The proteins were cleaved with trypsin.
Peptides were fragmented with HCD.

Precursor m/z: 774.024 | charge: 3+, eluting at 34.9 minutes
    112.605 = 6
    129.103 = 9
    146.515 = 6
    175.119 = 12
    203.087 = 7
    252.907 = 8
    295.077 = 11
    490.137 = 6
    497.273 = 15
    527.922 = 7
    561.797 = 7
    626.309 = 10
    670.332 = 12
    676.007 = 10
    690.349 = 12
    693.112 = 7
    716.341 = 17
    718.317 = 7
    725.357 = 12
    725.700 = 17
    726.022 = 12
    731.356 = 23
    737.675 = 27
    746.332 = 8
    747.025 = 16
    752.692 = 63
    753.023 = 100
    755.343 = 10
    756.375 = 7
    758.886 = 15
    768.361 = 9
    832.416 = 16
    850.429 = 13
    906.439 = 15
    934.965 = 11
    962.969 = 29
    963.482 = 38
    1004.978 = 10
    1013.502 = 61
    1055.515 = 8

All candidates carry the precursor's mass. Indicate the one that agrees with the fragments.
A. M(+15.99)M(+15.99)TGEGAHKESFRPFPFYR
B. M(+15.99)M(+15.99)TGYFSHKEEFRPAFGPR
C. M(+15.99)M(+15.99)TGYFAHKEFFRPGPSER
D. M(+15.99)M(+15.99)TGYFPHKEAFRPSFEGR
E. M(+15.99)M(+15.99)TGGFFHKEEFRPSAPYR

Which one? E, M(+15.99)M(+15.99)TGGFFHKEEFRPSAPYR. Counting the matched b and y ions gives 4 for A, 4 for B, 4 for C, 4 for D and 10 for E.

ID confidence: 99%
Marked peaks: 175.119 = y1, 690.349 = y6, 497.273 = y8++, 561.797 = y9++, 626.309 = y10++, 758.886 = y12++, 832.416 = y13++, 962.969 = y16++, 1013.502 = y17++, 676.007 = y17+++, 295.077 = b2, 1004.978 = y17-NH3++, 752.692 = precursor-CH4SO+++, 768.361 = precursor-NH3+++, 753.023 = precursor-CH4SO+++ iso1